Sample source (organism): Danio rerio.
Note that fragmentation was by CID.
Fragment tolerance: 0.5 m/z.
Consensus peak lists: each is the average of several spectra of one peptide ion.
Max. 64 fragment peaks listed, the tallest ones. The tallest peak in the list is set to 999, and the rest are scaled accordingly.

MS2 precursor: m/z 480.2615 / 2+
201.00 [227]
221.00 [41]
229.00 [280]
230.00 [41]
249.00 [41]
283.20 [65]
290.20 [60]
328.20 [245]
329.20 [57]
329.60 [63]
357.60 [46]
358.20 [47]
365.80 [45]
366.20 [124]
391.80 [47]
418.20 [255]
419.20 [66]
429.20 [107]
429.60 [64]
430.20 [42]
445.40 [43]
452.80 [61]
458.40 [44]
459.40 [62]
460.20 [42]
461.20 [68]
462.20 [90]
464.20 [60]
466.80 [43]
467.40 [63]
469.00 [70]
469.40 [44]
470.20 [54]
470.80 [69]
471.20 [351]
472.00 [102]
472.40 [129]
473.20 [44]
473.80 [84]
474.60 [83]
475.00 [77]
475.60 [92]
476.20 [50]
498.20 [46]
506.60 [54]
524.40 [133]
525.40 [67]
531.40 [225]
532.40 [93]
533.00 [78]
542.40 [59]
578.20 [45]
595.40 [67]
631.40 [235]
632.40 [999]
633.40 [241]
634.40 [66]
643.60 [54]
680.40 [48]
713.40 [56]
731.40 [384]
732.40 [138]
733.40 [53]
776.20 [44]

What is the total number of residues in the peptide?
8 residues.

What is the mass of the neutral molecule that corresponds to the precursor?
With 1.00728 as the proton mass, (m/z − 1.00728) × 2 = 958.508 Da.

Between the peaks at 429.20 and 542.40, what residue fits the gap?
The gap amounts to 113.20; the matching residue is leucine or isoleucine (L/I) at residue mass 113.08.

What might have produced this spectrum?
DLVTLQDR
Confidence: 99%

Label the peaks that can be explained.
632.40 = y5, 731.40 = y6, 471.20 = parent-H2O²⁺, 229.00 = b2, 418.20 = y3, 328.20 = b3, 633.40 = y5+i, 201.00 = a2, 531.40 = y4, 732.40 = y6+i, 524.40 = b5-H2O, 366.20 = y6²⁺, 429.20 = b4, 532.40 = y4+i, 419.20 = y3+i, 290.20 = y2, 542.40 = b5, 713.40 = y6-H2O